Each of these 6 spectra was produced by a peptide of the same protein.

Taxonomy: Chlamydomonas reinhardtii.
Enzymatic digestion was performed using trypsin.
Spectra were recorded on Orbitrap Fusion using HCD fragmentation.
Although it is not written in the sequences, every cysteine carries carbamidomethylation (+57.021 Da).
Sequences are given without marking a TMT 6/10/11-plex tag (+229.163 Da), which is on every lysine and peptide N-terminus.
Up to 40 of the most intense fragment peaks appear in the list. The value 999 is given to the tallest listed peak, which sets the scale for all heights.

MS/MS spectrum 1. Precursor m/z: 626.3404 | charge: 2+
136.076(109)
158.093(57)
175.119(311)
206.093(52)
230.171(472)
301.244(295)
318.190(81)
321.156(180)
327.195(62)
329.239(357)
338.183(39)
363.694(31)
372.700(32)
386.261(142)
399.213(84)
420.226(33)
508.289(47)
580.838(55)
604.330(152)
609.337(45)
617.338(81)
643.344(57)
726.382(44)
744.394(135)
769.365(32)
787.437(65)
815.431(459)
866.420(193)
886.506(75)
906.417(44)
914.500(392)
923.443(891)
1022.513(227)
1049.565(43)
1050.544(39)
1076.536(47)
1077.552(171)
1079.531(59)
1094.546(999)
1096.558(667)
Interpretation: VGPCTAVYR
Assignment confidence: 0.99
Marked peaks:
136.076(109) immonium Y
158.093(57) y1-NH3
175.119(311) y1
206.093(52) ?
230.171(472) intact tag
301.244(295) a1
318.190(81) ?
321.156(180) y2-NH3
327.195(62) ?
329.239(357) b1
338.183(39) y2
363.694(31) ?
372.700(32) ?
386.261(142) b2
399.213(84) ?
420.226(33) y3-NH3
508.289(47) y4
580.838(55) ?
604.330(152) ?
609.337(45) y5
617.338(81) prec-H2O^2
643.344(57) b4
726.382(44) b5-H2O
744.394(135) b5
769.365(32) y6
787.437(65) a6
815.431(459) b6
866.420(193) y7
886.506(75) a7
906.417(44) y8-NH3
914.500(392) b7
923.443(891) y8
1022.513(227) ?
1049.565(43) a8
1050.544(39) ?
1076.536(47) ?
1077.552(171) b8
1079.531(59) ?
1094.546(999) ?
1096.558(667) ?

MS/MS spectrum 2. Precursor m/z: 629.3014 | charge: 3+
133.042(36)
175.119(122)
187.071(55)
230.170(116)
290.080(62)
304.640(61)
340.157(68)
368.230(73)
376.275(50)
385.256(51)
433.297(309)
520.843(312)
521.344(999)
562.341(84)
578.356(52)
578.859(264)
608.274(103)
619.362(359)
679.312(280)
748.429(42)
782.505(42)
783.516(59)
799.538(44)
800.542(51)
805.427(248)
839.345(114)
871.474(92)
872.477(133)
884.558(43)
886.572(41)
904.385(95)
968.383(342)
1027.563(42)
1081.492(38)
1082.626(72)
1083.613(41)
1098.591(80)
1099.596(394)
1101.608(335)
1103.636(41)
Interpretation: CM[+15.9949]AACELGEGEGK
Assignment confidence: 0.99
Marked peaks:
133.042(36) immonium C(cam)
175.119(122) ?
187.071(55) ?
230.170(116) intact tag
290.080(62) ?
304.640(61) ?
340.157(68) ?
368.230(73) ?
376.275(50) y1
385.256(51) ?
433.297(309) y2
520.843(312) ?
521.344(999) ?
562.341(84) y3
578.356(52) ?
578.859(264) ?
608.274(103) b3
619.362(359) y4
679.312(280) b4
748.429(42) ?
782.505(42) ?
783.516(59) ?
799.538(44) ?
800.542(51) ?
805.427(248) y6
839.345(114) b5
871.474(92) ?
872.477(133) ?
884.558(43) ?
886.572(41) ?
904.385(95) b6-CH4SO
968.383(342) b6
1027.563(42) ?
1081.492(38) ?
1082.626(72) ?
1083.613(41) ?
1098.591(80) ?
1099.596(394) ?
1101.608(335) ?
1103.636(41) ?

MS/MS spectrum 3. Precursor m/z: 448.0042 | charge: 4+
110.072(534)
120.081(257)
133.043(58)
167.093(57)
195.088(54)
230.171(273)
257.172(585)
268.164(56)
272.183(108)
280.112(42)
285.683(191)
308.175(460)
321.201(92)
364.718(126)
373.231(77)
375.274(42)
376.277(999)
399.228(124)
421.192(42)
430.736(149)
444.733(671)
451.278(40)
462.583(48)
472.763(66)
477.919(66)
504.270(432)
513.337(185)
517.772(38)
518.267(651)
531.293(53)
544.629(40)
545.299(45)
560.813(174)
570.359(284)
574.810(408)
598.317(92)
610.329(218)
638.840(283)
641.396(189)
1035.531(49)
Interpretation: RNDICFLAGHK
Assignment confidence: 0.99
Marked peaks:
110.072(534) immonium H
120.081(257) immonium F
133.043(58) immonium C(cam)
167.093(57) int(GH-CO)
195.088(54) int(GH)
230.171(273) intact tag
257.172(585) y2^2
268.164(56) ?
272.183(108) ?
280.112(42) ?
285.683(191) y3^2
308.175(460) b3^2
321.201(92) y4^2
364.718(126) b4^2
373.231(77) ?
375.274(42) ?
376.277(999) y1
399.228(124) ?
421.192(42) int(ICF)
430.736(149) ?
444.733(671) b5^2
451.278(40) y6^2
462.583(48) ?
472.763(66) ?
477.919(66) ?
504.270(432) ?
513.337(185) y2
517.772(38) ?
518.267(651) b6^2
531.293(53) y7^2
544.629(40) ?
545.299(45) ?
560.813(174) ?
570.359(284) y3
574.810(408) b7^2
598.317(92) b3-NH3
610.329(218) b8^2
638.840(283) b9^2
641.396(189) y4
1035.531(49) b6

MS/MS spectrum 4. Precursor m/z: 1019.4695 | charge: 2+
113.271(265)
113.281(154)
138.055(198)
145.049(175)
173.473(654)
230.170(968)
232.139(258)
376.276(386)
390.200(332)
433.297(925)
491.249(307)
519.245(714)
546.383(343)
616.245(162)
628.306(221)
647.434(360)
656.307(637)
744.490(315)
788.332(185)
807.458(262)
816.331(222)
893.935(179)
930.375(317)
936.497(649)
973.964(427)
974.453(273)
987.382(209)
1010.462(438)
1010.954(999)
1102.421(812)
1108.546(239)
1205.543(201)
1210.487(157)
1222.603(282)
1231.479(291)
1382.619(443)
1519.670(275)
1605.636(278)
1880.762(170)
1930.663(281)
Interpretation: CEHCNGDECTIGK
Assignment confidence: 0.99
Marked peaks:
113.271(265) ?
113.281(154) ?
138.055(198) ?
145.049(175) ?
173.473(654) ?
230.170(968) intact tag
232.139(258) ?
376.276(386) y1
390.200(332) b1
433.297(925) y2
491.249(307) a2
519.245(714) b2
546.383(343) y3
616.245(162) b8^2
628.306(221) a3
647.434(360) y4
656.307(637) b3
744.490(315) ?
788.332(185) a4
807.458(262) y5
816.331(222) b4
893.935(179) ?
930.375(317) b5
936.497(649) y6
973.964(427) ?
974.453(273) ?
987.382(209) b6
1010.462(438) prec-H2O^2
1010.954(999) prec-NH3^2
1102.421(812) b7
1108.546(239) y8
1205.543(201) y9-NH3
1210.487(157) ?
1222.603(282) y9
1231.479(291) b8
1382.619(443) y10
1519.670(275) y11
1605.636(278) b11
1880.762(170) ?
1930.663(281) ?

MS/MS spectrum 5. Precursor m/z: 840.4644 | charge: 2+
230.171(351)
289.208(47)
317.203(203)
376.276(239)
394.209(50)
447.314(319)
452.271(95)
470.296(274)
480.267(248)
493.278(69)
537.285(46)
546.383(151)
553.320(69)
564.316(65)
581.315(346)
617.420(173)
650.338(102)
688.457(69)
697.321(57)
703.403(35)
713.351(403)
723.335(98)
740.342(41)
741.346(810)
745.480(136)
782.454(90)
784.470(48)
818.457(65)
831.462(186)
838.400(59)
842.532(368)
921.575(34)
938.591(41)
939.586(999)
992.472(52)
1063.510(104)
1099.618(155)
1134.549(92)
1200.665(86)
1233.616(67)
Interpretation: SYTCPPGAAVAK
Assignment confidence: 0.99
Marked peaks:
230.171(351) intact tag
289.208(47) a1
317.203(203) b1
376.276(239) y1
394.209(50) int(PPGAA)
447.314(319) y2
452.271(95) a2
470.296(274) y8^2
480.267(248) b2
493.278(69) int(PPGAAV)
537.285(46) ?
546.383(151) y3
553.320(69) a3
564.316(65) ?
581.315(346) b3
617.420(173) y4
650.338(102) ?
688.457(69) y5
697.321(57) ?
703.403(35) ?
713.351(403) a4
723.335(98) b4-H2O
740.342(41) ?
741.346(810) b4
745.480(136) y6
782.454(90) ?
784.470(48) ?
818.457(65) ?
831.462(186) prec-H2O^2
838.400(59) b5
842.532(368) y7
921.575(34) ?
938.591(41) ?
939.586(999) y8
992.472(52) b7
1063.510(104) b8
1099.618(155) y9
1134.549(92) b9
1200.665(86) y10
1233.616(67) b10

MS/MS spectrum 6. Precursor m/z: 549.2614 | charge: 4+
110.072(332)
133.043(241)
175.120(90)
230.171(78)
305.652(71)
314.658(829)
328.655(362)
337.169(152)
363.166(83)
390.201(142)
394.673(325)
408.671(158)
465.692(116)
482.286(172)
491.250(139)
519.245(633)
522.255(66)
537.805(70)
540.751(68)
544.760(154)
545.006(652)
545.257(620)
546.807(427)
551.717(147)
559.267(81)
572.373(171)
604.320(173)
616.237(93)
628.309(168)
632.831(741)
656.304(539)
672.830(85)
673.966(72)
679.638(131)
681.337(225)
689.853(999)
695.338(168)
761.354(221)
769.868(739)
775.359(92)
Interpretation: CEHCNGDECTIGKR
Assignment confidence: 0.99
Marked peaks:
110.072(332) immonium H
133.043(241) immonium C(cam)
175.120(90) y1
230.171(78) intact tag
305.652(71) ?
314.658(829) ?
328.655(362) b3^2
337.169(152) ?
363.166(83) ?
390.201(142) b1
394.673(325) ?
408.671(158) b4^2
465.692(116) b5^2
482.286(172) y6^2
491.250(139) a2
519.245(633) b2
522.255(66) ?
537.805(70) y7-H2O^2
540.751(68) ?
544.760(154) prec-H2O^4
545.006(652) prec-NH3^4
545.257(620) prec-NH3^4 M+1
546.807(427) y7^2
551.717(147) b7^2
559.267(81) y12^3
572.373(171) y3-NH3
604.320(173) y8^2
616.237(93) b8^2
628.309(168) a3
632.831(741) y9^2
656.304(539) b3
672.830(85) ?
673.966(72) ?
679.638(131) ?
681.337(225) y10-NH3^2
689.853(999) y10^2
695.338(168) ?
761.354(221) y11-NH3^2
769.868(739) y11^2
775.359(92) ?

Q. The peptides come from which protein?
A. Kazal-like domain-containing protein (CHLRE_14g632450v5, A0A2K3CYT0).

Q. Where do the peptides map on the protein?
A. SYTCPPGAAVAK (35-46), VGPCTAVYR (738-746), CMAACELGEGEGK (784-796), CEHCNGDECTIGK (971-983), CEHCNGDECTIGKR (971-984), RNDICFLAGHK (984-994).

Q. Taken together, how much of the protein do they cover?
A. 58 of 1054 residues (6%).